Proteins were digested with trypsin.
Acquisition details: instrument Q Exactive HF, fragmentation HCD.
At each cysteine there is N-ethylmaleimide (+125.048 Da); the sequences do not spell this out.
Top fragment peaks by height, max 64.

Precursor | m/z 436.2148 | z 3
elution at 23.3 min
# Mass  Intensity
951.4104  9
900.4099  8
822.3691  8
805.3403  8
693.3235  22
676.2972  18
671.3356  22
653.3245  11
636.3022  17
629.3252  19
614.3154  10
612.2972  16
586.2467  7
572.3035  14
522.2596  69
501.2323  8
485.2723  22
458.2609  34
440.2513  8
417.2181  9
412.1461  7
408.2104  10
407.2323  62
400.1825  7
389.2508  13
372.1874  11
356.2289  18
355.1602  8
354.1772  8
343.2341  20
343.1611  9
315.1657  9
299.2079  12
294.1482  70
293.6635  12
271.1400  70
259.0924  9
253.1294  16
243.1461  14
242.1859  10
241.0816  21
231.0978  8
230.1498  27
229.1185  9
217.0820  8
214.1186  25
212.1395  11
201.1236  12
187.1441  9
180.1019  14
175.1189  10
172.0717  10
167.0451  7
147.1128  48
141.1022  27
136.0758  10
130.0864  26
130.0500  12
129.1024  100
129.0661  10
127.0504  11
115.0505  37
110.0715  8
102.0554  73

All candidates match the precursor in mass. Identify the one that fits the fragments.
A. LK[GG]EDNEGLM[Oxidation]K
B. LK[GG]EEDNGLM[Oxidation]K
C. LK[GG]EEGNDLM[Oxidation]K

C
Matched b and y ions: 9 for A, 10 for B and 13 for C.

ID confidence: 0.99
Labelled peaks:
Imm-E: 102.06
y1-H2O: 129.10
y1-NH3: 130.09
y1: 147.11
y2-CH4SO: 230.15
y2: 294.15
internal-NDL: 343.16
y3-CH4SO: 343.23
b2: 356.23
internal-GNDL: 400.18
y3: 407.23
y4-CH4SO: 458.26
b3: 485.27
internal-K[GG]EE: 501.23
y4: 522.26
y5-CH4SO: 572.30
b4: 614.32
y6-CH4SO: 629.33
y5: 636.30
b5-H2O: 653.32
b5: 671.34
y6-NH3: 676.30
y6: 693.32
y7-NH3: 805.34
y7: 822.37
b7: 900.41
y8: 951.41